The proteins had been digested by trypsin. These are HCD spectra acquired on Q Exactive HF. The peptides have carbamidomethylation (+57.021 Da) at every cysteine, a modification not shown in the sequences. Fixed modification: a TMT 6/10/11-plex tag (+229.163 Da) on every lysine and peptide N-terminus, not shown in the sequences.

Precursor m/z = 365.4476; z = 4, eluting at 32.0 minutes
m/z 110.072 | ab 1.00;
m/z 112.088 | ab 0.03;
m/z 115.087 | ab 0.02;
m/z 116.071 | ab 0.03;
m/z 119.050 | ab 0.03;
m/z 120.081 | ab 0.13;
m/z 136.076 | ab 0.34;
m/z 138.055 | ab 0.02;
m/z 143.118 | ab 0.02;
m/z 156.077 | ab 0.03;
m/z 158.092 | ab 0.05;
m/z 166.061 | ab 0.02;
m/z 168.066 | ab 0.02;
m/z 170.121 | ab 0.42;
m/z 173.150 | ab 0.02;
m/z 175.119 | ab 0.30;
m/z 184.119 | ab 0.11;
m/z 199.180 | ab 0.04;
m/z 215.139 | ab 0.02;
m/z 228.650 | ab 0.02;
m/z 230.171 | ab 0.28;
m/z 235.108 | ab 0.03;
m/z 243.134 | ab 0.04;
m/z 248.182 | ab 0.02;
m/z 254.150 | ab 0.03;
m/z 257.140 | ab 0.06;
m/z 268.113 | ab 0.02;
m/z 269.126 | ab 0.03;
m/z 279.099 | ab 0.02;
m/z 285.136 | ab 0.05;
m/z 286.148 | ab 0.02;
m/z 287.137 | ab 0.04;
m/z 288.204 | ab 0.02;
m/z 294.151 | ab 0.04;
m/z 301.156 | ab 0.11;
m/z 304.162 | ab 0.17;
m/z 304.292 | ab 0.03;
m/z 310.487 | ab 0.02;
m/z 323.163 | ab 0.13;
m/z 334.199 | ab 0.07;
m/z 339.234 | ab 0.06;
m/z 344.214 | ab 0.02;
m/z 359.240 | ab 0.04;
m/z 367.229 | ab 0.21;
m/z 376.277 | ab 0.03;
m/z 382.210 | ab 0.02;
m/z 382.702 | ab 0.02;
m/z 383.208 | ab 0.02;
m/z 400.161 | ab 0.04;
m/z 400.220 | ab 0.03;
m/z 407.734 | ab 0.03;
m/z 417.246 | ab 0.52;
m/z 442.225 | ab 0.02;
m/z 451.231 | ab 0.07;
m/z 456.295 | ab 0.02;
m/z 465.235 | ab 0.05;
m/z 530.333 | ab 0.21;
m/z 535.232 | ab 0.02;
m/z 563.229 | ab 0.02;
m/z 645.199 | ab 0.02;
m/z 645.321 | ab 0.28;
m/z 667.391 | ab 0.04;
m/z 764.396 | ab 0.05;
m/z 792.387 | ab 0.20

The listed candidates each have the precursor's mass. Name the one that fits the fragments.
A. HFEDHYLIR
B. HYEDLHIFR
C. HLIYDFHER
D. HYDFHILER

Result: D, HYDFHILER. b and y ions matched: 4 for A, 3 for B, 5 for C and 13 for D.

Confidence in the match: very high, 99%
Peak annotations:
175.12 → y1 +R
304.16 → y2 +E
417.25 → y3 +L
530.33 → y4 +I
667.39 → y5 +H
334.20 → y5++
407.73 → y6++ +F
367.23 → b1 +H
184.12 → b1++
645.32 → b3 +YD
323.16 → b3++
792.39 → b4 +F
310.49 → b5+++ +H
158.09 → y1-NH3
286.15 → y2-H2O
287.14 → y2-NH3
400.22 → y3-NH3
339.23 → a1
764.40 → a4
215.14 → int(LE-CO)
243.13 → int(LE)
257.14 → int(FH-CO)
279.10 → int(YD)
285.14 → int(FH)
400.16 → int(DFH)
563.23 → int(YDFH)
110.07 → H immonium
112.09 → R-NH3 immonium
120.08 → F immonium
136.08 → Y immonium
230.17 → tag ion